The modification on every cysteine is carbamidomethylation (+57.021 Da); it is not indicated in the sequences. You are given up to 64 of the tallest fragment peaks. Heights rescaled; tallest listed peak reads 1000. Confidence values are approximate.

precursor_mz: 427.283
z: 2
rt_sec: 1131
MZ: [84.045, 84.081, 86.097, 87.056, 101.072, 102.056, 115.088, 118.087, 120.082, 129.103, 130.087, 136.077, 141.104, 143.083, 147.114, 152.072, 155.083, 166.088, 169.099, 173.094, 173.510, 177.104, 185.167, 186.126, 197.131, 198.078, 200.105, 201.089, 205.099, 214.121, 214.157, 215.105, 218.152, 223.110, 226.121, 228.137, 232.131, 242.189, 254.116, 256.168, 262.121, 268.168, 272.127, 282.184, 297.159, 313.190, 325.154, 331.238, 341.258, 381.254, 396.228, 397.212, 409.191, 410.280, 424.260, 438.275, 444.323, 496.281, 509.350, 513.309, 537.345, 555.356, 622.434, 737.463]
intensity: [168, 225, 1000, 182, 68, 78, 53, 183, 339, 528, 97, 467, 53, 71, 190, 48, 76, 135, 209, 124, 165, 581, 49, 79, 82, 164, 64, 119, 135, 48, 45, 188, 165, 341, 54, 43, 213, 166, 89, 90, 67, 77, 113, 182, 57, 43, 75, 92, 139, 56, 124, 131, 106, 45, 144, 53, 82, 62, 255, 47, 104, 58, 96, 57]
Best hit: LKVPAINV 95%
Formula: C40H72N10O10
Monoisotopic mass: 852.5433 Da
Intensity explained: 34%
Backbone bonds with an ion: 5 of 7
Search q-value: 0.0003
Protein's organism: Saccharomyces cerevisiae
Measured neutral mass: 852.551 Da
Termini: one end was not made by the enzyme
Order not fixed by the main ion series: L1-K2, P4-A5
Peak labels: 84.081 (imm. K-17) | 86.097 (imm. L/I) | 87.056 (imm. N) | 118.087 (y1) | 214.121 (y2-18) | 215.105 (y2-17) | 232.131 (y2) | 242.189 (b2) | 268.168 (int VPA) | 282.184 (int PAI) | 341.258 (b3) | 381.254 (int VPAI) | 396.228 (int PAIN) | 496.281 (y5-17) | 509.350 (b5) | 513.309 (y5) | 622.434 (b6)

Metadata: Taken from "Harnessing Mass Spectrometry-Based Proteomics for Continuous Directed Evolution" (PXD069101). The sample comes from Saccharomyces cerevisiae. Sample details: method: nano C18 LC, Orbitrap Fusion DDA, label-free. The peptides result from digestion with trypsin. Method used for fragmentation: HCD.